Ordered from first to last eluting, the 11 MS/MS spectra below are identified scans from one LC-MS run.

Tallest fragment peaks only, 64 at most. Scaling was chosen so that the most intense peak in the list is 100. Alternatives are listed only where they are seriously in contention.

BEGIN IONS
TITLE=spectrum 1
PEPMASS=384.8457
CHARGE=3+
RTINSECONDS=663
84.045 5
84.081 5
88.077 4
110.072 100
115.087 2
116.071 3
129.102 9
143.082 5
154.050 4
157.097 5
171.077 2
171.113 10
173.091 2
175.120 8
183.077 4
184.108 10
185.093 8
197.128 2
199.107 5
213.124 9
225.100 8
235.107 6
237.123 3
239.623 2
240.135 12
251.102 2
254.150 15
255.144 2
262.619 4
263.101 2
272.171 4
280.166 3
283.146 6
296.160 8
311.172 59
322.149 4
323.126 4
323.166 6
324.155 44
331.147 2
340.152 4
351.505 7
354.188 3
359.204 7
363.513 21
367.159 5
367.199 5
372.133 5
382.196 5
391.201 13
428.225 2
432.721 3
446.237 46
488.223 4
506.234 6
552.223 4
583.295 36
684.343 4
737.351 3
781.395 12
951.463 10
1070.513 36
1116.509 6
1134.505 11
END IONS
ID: HSM(+15.99)PTHSSPR (secure, 99%)
PTMs: oxidation on M3; Chemical formula: C46H73N17O16S; From protein: CLIP-associating protein 2 (CLASP2, O75122); Taxon: Homo sapiens; Precursor neutral mass: 1151.515 Da
Fragment ions: H immonium at 110.072 | internal SP-CO at 157.097 | internal PT-CO at 171.113 | y(1) at 175.120 | internal SP at 185.093 | internal PT at 199.107 | b(2) at 225.100 | y(2)-NH3 at 255.144 | y(2) at 272.171 | y(5)-H2O++ at 283.146 | y(3) at 359.204 | precursor-CH4SO+++ at 363.513 | b(3) at 372.133 | y(7)-H2O++ at 382.196 | y(7)++ at 391.201 | y(4)-H2O at 428.225 | y(4) at 446.237 | b(5)-CH4SO at 506.234 | b(5)-H2O at 552.223 | y(5) at 583.295 | y(6) at 684.343 | y(7) at 781.395 | y(9)-CH4SO at 951.463

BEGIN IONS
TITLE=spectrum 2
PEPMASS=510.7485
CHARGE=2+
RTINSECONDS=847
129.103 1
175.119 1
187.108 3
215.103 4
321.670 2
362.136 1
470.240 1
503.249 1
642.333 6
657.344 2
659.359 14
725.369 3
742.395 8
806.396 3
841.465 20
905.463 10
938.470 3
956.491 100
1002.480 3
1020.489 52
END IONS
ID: DVM(+15.99)PSGRSR (secure, 99%)
PTMs: oxidation on M3; Chemical formula: C39H69N15O15S; From protein: Pumilio homolog 1 (PUM1, Q14671); Taxon: Homo sapiens; Precursor neutral mass: 1019.482 Da
Fragment ions: y(1) at 175.119 | a(2) at 187.108 | b(2) at 215.103 | y(6)-NH3++ at 321.670 | b(3) at 362.136 | y(6)-NH3 at 642.333 | y(6) at 659.359 | y(7)-CH4SO at 742.395 | y(7) at 806.396 | y(8)-CH4SO at 841.465 | y(8) at 905.463 | precursor at 1020.489

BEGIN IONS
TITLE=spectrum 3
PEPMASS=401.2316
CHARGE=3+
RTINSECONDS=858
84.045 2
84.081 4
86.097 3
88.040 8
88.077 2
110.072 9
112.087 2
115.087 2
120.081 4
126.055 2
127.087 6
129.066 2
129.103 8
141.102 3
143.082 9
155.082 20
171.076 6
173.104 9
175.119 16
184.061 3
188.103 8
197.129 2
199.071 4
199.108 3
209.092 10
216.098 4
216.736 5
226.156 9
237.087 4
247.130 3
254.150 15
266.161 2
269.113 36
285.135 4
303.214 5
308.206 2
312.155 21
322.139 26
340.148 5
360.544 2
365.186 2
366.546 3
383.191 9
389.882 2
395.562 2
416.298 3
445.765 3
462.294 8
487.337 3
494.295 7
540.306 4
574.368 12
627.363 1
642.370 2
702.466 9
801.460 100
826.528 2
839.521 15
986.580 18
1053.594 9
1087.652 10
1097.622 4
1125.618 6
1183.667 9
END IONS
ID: NTFHKSAIKR (secure, 99%)
PTMs: none; Chemical formula: C53H88N18O14; From protein: Shieldin complex subunit 2 (SHLD2, Q86V20); Taxon: Homo sapiens; Precursor neutral mass: 1200.673 Da
Fragment ions: K-NH3 immonium at 84.081 | L/I immonium at 86.097 | H immonium at 110.072 | R-NH3 immonium at 112.087 | F immonium at 120.081 | y(1) at 175.119 | a(2) at 188.103 | b(2)-NH3 at 199.071 | b(2) at 216.098 | y(2) at 303.214 | precursor-NH3+++ at 395.562 | y(3) at 416.298 | y(4) at 487.337 | y(5) at 574.368 | y(6) at 702.466 | y(7) at 839.521 | y(8) at 986.580

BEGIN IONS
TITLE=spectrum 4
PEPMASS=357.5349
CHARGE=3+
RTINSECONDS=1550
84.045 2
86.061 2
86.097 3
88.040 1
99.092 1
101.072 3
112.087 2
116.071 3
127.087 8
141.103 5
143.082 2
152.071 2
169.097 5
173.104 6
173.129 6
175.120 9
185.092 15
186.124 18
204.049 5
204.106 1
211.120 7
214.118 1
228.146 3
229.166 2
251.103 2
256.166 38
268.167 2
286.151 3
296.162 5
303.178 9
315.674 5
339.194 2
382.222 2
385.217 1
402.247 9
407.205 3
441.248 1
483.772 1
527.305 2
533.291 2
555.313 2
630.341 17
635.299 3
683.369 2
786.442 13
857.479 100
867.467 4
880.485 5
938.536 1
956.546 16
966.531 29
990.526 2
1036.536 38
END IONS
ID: NVARPMVQR (secure, 99%)
PTMs: none; Chemical formula: C44H79N17O12S; From protein: 5,6-dihydroxyindole-2-carboxylic acid oxidase (TYRP1, P17643); Taxon: Homo sapiens; Precursor neutral mass: 1069.583 Da
Fragment ions: Q-NH3 immonium at 84.045 | Q immonium at 101.072 | R-NH3 immonium at 112.087 | y(1) at 175.120 | a(2) at 186.124 | b(2) at 214.118 | internal AR at 228.146 | y(2)-NH3 at 286.151 | y(2) at 303.178 | y(5)++ at 315.674 | y(3)-NH3 at 385.217 | y(3) at 402.247 | y(4) at 533.291 | y(5) at 630.341 | y(6) at 786.442 | y(7) at 857.479 | y(8) at 956.546

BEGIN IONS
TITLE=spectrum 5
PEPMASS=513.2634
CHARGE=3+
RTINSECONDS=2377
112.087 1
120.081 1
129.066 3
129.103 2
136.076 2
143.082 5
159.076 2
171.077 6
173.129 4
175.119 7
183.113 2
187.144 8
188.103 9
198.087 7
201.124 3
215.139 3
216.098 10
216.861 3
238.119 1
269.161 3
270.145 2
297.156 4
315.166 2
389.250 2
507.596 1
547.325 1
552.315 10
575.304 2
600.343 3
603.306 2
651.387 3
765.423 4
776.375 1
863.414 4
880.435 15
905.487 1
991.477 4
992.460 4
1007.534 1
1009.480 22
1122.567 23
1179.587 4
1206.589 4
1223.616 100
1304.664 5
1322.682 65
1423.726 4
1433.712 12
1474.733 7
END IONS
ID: NTVTIESNSGGFRR (secure, 99%)
PTMs: none; Chemical formula: C63H104N22O23; From protein: E3 ubiquitin-protein ligase RNF6 (RNF6, Q9Y252); Taxon: Homo sapiens; Precursor neutral mass: 1536.768 Da
Fragment ions: R-NH3 immonium at 112.087 | F immonium at 120.081 | internal TV-CO at 173.129 | y(1) at 175.119 | internal TV-H2O at 183.113 | internal TI-CO at 187.144 | a(2) at 188.103 | b(2)-H2O at 198.087 | internal TV at 201.124 | internal TI at 215.139 | b(2) at 216.098 | b(3)-H2O at 297.156 | b(3) at 315.166 | y(5)-NH3 at 575.304 | y(11)-H2O++ at 603.306 | y(7)-NH3 at 776.375 | y(8)-NH3 at 863.414 | y(8) at 880.435 | y(9)-H2O at 991.477 | y(9)-NH3 at 992.460 | y(9) at 1009.480 | y(10) at 1122.567 | y(11)-NH3 at 1206.589 | y(11) at 1223.616 | y(12)-H2O at 1304.664 | y(12) at 1322.682 | y(13) at 1423.726
Probably mixed in: TGTNVYITR/2 at m/z 512.78, with b(2) at 159.076 | y(3) at 389.250 | y(4) at 552.315 | y(5) at 651.387 | y(6) at 765.423

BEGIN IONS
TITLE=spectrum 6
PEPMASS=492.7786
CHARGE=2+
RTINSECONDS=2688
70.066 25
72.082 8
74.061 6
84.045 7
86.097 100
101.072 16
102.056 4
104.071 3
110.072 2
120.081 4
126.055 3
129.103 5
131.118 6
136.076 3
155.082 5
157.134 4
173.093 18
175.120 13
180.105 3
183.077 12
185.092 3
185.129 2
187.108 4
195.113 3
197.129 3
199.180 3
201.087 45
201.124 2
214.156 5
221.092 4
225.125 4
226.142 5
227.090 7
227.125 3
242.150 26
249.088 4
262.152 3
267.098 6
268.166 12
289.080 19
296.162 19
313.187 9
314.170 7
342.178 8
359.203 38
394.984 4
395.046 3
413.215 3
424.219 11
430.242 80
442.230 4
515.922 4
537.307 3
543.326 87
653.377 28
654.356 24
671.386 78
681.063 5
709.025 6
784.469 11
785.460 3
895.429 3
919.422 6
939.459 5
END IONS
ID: EAIQIAPSR (secure, 99%)
PTMs: none; Chemical formula: C42H73N13O14; From protein: Pleckstrin homology domain-containing family H member 1 (PLEKHH1, Q9ULM0); Taxon: Homo sapiens; Precursor neutral mass: 983.543 Da
Fragment ions: P immonium at 70.066 | E-H2O immonium at 84.045 | L/I immonium at 86.097 | Q immonium at 101.072 | a(1) at 102.056 | internal AI-CO at 157.134 | a(2) at 173.093 | y(1) at 175.120 | b(2)-H2O at 183.077 | internal PS at 185.092 | internal AI at 185.129 | b(2) at 201.087 | internal IQ-CO at 214.156 | internal IQ at 242.150 | y(2) at 262.152 | b(3)-H2O at 296.162 | internal AIQ at 313.187 | b(3) at 314.170 | y(3)-NH3 at 342.178 | y(3) at 359.203 | y(4)-NH3 at 413.215 | b(4)-H2O at 424.219 | y(4) at 430.242 | b(4) at 442.230 | b(5)-H2O at 537.307 | y(5) at 543.326 | y(6)-H2O at 653.377 | y(6)-NH3 at 654.356 | y(6) at 671.386 | y(7) at 784.469

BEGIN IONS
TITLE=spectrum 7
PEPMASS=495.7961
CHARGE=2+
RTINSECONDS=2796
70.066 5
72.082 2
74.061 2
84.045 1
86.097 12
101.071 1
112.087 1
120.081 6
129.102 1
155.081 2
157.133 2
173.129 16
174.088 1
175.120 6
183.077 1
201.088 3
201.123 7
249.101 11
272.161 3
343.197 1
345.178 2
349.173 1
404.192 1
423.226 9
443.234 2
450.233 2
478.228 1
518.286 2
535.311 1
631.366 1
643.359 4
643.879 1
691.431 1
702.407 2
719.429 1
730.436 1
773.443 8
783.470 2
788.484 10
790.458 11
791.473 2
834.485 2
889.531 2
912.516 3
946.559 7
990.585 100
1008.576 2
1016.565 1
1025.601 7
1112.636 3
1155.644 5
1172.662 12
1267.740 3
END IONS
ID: TVAAIFRGR (secure, 99%)
PTMs: none; Chemical formula: C44H75N15O11; Precursor neutral mass: 989.578 Da
Fragment ions: V immonium at 72.082 | a(1) at 74.061 | L/I immonium at 86.097 | R-NH3 immonium at 112.087 | F immonium at 120.081 | a(2) at 173.129 | y(1) at 175.120 | b(2) at 201.123 | b(3) at 272.161 | b(4) at 343.197 | y(4)-NH3 at 518.286 | y(4) at 535.311 | y(5)-NH3 at 631.366 | y(6)-NH3 at 702.407 | y(6) at 719.429 | y(7)-NH3 at 773.443 | y(7) at 790.458 | y(8) at 889.531 | precursor at 990.585

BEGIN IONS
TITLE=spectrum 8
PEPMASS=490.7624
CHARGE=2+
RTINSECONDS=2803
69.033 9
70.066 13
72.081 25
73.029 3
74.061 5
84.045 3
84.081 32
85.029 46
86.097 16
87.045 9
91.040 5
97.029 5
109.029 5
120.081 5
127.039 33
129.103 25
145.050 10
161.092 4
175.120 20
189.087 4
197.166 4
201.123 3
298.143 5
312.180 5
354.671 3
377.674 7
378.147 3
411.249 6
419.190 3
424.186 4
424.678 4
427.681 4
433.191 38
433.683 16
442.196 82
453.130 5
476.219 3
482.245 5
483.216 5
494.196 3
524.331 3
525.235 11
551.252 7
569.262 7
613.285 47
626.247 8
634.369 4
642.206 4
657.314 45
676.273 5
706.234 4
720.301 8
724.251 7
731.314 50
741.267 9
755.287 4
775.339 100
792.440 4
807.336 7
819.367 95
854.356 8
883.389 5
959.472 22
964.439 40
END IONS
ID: TSSAQFALR (probable, 85%)
PTMs: none; Chemical formula: C42H69N13O14; From protein: Zinc finger RNA-binding protein (ZFR, Q96KR1); Taxon: Homo sapiens; Precursor neutral mass: 979.510 Da
Fragment ions: a(1) at 74.061 | Q-NH3 immonium at 84.045 | L/I immonium at 86.097 | F immonium at 120.081 | a(2) at 161.092 | y(1) at 175.120 | b(2) at 189.087 | precursor-NH3++ at 482.245 | y(5) at 634.369 | y(7) at 792.440

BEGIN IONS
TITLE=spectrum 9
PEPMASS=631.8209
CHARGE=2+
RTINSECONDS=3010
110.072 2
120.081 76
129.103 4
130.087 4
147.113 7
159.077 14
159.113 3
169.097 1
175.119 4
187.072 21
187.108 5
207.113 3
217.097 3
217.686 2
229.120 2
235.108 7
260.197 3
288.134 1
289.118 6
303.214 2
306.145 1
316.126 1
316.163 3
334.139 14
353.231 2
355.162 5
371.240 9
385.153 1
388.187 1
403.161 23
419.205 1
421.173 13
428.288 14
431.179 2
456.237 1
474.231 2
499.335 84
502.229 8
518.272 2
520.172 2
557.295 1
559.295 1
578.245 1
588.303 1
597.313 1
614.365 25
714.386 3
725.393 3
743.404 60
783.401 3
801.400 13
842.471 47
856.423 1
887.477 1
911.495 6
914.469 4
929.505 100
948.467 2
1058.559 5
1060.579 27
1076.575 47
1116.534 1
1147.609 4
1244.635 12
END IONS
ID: DAFSVEDPVRK (secure, 99%)
PTMs: none; Chemical formula: C55H87N15O19; From protein: Eukaryotic translation initiation factor 3 subunit J (EIF3J, O75822); Taxon: Homo sapiens; Precursor neutral mass: 1261.627 Da
Fragment ions: F immonium at 120.081 | y(1)-H2O at 129.103 | y(1)-NH3 at 130.087 | y(1) at 147.113 | a(2) at 159.077 | internal SV-CO at 159.113 | internal SV-H2O at 169.097 | b(2) at 187.072 | internal SV at 187.108 | internal FS-CO at 207.113 | internal FS-H2O at 217.097 | internal VE at 229.120 | internal FS at 235.108 | y(2) at 303.214 | a(3) at 306.145 | b(3)-H2O at 316.126 | b(3) at 334.139 | internal PVR at 353.231 | b(4)-H2O at 403.161 | b(4) at 421.173 | internal SVED at 431.179 | y(4) at 499.335 | b(5)-H2O at 502.229 | y(5) at 614.365 | y(6)-H2O at 725.393 | y(6) at 743.404 | y(7) at 842.471 | y(8)-H2O at 911.495 | y(8) at 929.505 | y(9)-H2O at 1058.559 | y(9) at 1076.575 | b(10) at 1116.534 | y(10) at 1147.609

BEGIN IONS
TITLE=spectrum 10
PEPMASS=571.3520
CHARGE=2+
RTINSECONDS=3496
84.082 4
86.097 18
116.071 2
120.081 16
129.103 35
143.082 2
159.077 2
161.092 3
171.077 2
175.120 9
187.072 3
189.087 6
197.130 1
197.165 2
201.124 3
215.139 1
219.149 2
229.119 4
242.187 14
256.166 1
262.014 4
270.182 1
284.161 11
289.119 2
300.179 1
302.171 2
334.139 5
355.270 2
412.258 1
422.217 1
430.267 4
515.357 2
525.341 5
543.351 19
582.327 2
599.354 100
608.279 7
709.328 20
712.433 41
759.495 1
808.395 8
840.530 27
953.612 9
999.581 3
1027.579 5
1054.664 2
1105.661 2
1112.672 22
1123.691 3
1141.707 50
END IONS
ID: STLKIPVVER (secure, 99%)
PTMs: none; Chemical formula: C51H92N14O15; From protein: Lysine-specific demethylase 5A (KDM5A, P29375); Taxon: Homo sapiens; Precursor neutral mass: 1140.689 Da
Fragment ions: K-NH3 immonium at 84.082 | L/I immonium at 86.097 | a(2) at 161.092 | b(2)-H2O at 171.077 | y(1) at 175.120 | b(2) at 189.087 | internal PV at 197.130 | internal VE-CO at 201.124 | internal TL at 215.139 | internal VE at 229.119 | internal LK at 242.187 | b(3)-H2O at 284.161 | y(5)++ at 300.179 | b(3) at 302.171 | internal LKI at 355.270 | b(4)-H2O at 412.258 | b(4) at 430.267 | a(5) at 515.357 | b(5)-H2O at 525.341 | b(5) at 543.351 | y(5)-NH3 at 582.327 | y(5) at 599.354 | y(6) at 712.433 | y(7) at 840.530 | y(8) at 953.612 | y(9) at 1054.664

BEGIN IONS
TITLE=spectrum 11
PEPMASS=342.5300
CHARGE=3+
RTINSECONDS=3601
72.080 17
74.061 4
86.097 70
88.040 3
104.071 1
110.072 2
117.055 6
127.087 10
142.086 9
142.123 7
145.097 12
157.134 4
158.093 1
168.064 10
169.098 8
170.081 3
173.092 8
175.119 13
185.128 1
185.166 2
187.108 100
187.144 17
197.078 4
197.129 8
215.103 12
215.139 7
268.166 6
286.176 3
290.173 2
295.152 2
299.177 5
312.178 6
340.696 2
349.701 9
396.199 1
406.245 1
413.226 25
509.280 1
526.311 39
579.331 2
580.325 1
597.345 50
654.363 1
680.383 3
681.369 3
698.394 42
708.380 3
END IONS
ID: DVITALTHR (secure, 99%)
PTMs: none; Chemical formula: C44H76N14O14; From protein: Glycerophosphodiester phosphodiesterase 1 (GDE1, Q9NZC3); Taxon: Homo sapiens; Precursor neutral mass: 1024.568 Da
Fragment ions: V immonium at 72.080 | T immonium at 74.061 | L/I immonium at 86.097 | a(1) at 88.040 | H immonium at 110.072 | internal TA-CO at 145.097 | internal AL-CO at 157.134 | y(1)-NH3 at 158.093 | internal TA at 173.092 | y(1) at 175.119 | internal AL at 185.128 | a(2) at 187.108 | internal IT-CO at 187.144 | internal IT-H2O at 197.129 | b(2) at 215.103 | internal IT at 215.139 | internal ITA-H2O at 268.166 | internal ITA at 286.176 | y(5)-H2O++ at 290.173 | y(2)-NH3 at 295.152 | y(5)++ at 299.177 | y(2) at 312.178 | y(6)-H2O++ at 340.696 | y(6)++ at 349.701 | y(3)-NH3 at 396.199 | y(7)++ at 406.245 | y(3) at 413.226 | y(4)-NH3 at 509.280 | y(4) at 526.311 | y(5)-H2O at 579.331 | y(5)-NH3 at 580.325 | y(5) at 597.345 | y(6)-H2O at 680.383 | y(6)-NH3 at 681.369 | y(6) at 698.394

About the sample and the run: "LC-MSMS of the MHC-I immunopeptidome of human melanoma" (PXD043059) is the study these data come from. Taxonomy: Homo sapiens. Conditions of this sample: extract: MHC class I immunoprecipitated peptides. Keep in mind that nobody digested this sample with a protease before measuring it. Measurements were performed with orbitrap as the instrument.